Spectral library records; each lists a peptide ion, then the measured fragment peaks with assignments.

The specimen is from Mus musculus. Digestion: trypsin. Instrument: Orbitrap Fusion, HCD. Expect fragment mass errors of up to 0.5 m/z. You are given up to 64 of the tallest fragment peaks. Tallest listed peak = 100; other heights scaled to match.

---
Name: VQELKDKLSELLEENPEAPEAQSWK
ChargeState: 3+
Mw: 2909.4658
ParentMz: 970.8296
masses: [129.09, 136.13, 147.17, 175.12, 183.11, 199.13, 200.13, 201.16, 227.12, 228.14, 243.09, 298.11, 341.16, 357.17, 358.17, 400.29, 420.26, 426.20, 427.24, 497.27, 499.37, 548.26, 572.00, 619.39, 628.60, 642.58, 685.15, 696.46, 699.41, 747.39, 749.56, 754.21, 759.38, 763.64, 775.56, 820.11, 828.14, 845.41, 846.37, 876.62, 885.29, 908.48, 916.45, 938.76, 965.39, 1025.66, 1026.61, 1033.74, 1045.50, 1056.60, 1067.58, 1125.80, 1142.60, 1143.59, 1144.55, 1170.68, 1177.69, 1256.59, 1257.61, 1283.70, 1291.24, 1296.56, 1297.60, 1322.87]
heights: [15, 21, 11, 9, 10, 11, 9, 11, 14, 32, 9, 11, 9, 19, 14, 23, 11, 18, 10, 12, 14, 11, 42, 14, 14, 13, 12, 13, 17, 13, 10, 11, 22, 21, 11, 24, 27, 61, 30, 23, 59, 32, 30, 27, 53, 34, 16, 15, 16, 14, 13, 34, 100, 51, 27, 16, 19, 17, 17, 14, 13, 16, 18, 11]
annotation: ["y1-H2O", null, "y1", null, null, null, null, null, null, "b2", null, null, null, "b3", null, null, "y3", null, null, null, null, "y4", "y10++", "y5", null, "b11++", null, null, null, null, null, null, null, "b13++", null, null, "b14++", "y7", "y7 M+1", null, "b15++", null, "y8", null, null, null, null, "b18++", "y9", null, null, null, "y10", "y10 M+1", null, "b10", null, "y11", null, "b11", null, null, null, null]
Estimated probability: 0.99